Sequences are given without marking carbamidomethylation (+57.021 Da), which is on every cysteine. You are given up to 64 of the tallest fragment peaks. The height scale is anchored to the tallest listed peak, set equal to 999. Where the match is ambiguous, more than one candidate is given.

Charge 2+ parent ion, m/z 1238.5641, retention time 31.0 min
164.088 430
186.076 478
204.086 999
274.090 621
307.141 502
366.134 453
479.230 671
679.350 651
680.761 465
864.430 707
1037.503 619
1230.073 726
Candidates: {"KGGSYTQAASSDSAQGSDVSLTACK": "60%"}
Precursor neutral mass: 2475.114 Da
Annotated peaks: 1230.073 is parent-NH3^2+, 864.430 is b9, 479.230 is y4, 679.350 is y6, 1037.503 is y10, 307.141 is y2

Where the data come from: Source organism: Homo sapiens. Recorded for this sample: material: retinal pigment epithelium, organelle-enriched fraction; clinical group: no AMD (Minnesota Grading System stage 1). Peptides were generated by digestion with trypsin. The mass spectrometer used for acquisition was Orbitrap Fusion Lumos.